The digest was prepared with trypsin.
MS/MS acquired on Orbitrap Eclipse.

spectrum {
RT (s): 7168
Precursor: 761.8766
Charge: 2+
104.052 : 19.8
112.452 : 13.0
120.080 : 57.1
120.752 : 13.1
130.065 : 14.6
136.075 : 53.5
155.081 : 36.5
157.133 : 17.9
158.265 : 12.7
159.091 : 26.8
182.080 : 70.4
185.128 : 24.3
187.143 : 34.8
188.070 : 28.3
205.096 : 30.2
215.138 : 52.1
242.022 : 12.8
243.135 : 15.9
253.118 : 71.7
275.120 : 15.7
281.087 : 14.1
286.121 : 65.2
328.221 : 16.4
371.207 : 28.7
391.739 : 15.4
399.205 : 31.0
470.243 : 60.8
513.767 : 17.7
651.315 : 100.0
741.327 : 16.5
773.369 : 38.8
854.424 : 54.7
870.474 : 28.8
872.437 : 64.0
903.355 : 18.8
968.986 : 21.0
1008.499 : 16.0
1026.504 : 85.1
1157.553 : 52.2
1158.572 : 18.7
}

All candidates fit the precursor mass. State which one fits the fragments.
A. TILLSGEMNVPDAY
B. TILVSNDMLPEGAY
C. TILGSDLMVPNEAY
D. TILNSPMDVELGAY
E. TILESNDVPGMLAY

(E)

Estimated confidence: very strong, 99%
Ions assigned:
- 651.315: y6
- 1026.504: b10
- 253.118: y2
- 182.080: y1
- 286.121: PGM internal
- 872.437: b8
- 470.243: PGMLA internal
- 854.424: b8-H2O
- 136.075: imm Y
- 1157.553: b11
- 215.138: b2
- 773.369: b7
- 155.081: PG internal
- 187.143: a2
- 399.205: PGML internal
- 185.128: LA internal
- 104.052: imm M
- 157.133: LA-CO internal
- 328.221: b3
- 1008.499: b10-H2O
- 243.135: LE internal